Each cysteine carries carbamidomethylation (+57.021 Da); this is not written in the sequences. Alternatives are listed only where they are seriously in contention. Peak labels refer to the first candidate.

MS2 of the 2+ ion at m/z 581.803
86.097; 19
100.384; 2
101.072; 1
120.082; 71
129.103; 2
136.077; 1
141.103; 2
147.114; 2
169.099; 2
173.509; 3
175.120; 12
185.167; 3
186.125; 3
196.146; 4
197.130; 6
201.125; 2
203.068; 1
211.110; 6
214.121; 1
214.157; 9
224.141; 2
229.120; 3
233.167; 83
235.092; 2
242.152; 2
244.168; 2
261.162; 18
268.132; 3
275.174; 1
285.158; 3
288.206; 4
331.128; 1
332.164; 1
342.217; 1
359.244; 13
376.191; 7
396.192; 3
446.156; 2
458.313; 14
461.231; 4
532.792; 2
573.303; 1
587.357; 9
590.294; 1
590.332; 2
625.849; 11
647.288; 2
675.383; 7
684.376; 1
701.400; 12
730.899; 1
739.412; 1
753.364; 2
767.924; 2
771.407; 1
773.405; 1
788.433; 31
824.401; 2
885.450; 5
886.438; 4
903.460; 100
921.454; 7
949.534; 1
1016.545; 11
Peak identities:
L/I immonium	86.097
a(2)	214.157
y(7)	921.454
y(7)²⁺	461.231
y(1)-H2O	129.103
b(2)-H2O	224.141
y(5)	753.364
b(2)	242.152
y(1)	147.114
y(6)	824.401
b(5)	573.303
y(2)	275.174
Y immonium	136.077
a(1)	101.072
y(4)	590.294
Best candidate: QLPAYWEQK
Confidence in the match: fairly high, 90%
Other candidates: none
PTMs: none; Formula: C55H79N13O15; Calculated mass: 1161.5819 Da; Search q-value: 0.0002; From protein: Cysteine--tRNA ligase (YNL247W, P53852); Residues: 236-244

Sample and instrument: Material from Saccharomyces cerevisiae was analysed. The sample: method: nano C18 LC, Orbitrap Fusion DDA, label-free. The protease used was trypsin. Fragmentation | HCD.